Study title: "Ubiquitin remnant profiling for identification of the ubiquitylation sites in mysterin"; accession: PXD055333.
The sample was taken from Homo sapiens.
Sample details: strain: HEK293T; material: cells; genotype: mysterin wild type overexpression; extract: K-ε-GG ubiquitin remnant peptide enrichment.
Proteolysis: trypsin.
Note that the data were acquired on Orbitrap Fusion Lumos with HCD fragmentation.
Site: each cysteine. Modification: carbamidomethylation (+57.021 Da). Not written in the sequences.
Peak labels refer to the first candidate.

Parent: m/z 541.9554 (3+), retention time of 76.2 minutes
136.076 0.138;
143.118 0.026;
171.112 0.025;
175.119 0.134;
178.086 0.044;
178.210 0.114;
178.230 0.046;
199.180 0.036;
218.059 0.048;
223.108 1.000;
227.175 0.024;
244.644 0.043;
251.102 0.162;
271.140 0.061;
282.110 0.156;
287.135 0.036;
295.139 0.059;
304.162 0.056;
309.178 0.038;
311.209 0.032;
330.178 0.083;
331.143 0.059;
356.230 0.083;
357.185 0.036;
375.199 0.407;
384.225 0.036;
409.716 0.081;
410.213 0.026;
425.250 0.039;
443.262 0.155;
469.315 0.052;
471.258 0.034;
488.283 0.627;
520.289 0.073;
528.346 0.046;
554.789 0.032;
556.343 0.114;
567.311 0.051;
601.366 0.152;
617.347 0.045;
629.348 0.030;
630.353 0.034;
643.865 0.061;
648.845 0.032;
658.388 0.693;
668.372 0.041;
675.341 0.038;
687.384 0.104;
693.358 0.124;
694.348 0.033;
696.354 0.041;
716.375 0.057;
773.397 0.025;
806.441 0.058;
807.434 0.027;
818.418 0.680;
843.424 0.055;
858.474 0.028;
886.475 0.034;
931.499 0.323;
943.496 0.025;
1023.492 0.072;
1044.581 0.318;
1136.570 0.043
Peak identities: 175.119 y1 +R | 304.162 y2 +E | 375.199 y3 +A | 488.283 y4 +L | 244.644 y4 2+ | 601.366 y5 +L | 658.388 y6 +G | 818.418 y7 +C | 409.716 y7 2+ | 931.499 y8 +L | 1044.581 y9 +L | 643.865 y10 2+ +K[GG] | 687.384 y11 2+ +S | 251.102 b2 +SY | 693.358 b5 +SK[GG]L | 806.441 b6 +L | 1023.492 b8 +CG | 1136.570 b9 +L | 287.135 y2-NH3 | 357.185 y3-H2O | 471.258 y4-NH3 | 675.341 b5-H2O | 716.375 b12-H2O 2+ | 223.108 a2 | 143.118 internal GL-CO | 171.112 internal GL | 199.180 internal LL-CO | 218.059 internal CG | 227.175 internal LL | 330.178 internal SK[GG] | 331.143 internal LCG | 356.230 internal K[GG]L | 425.250 internal SK[GG]L-H2O | 443.262 internal SK[GG]L | 469.315 internal K[GG]LL | 556.343 internal SK[GG]LL | 136.076 Imm-Y
Rank 1: SYSK[GG]LLCGLLAER, very strong, 99%
Molecular formula: C70H118N20O22S; Calculated monoisotopic mass: 1622.8450 Da; Matched intensity: 83%; Backbone bonds with an ion: 11 of 12; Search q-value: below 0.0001; From protein: Macrophage migration inhibitory factor (MIF, P14174); Protein positions: 75-87; Measured neutral mass: 1622.844 Da; Residues the ladder does not order: S1-Y2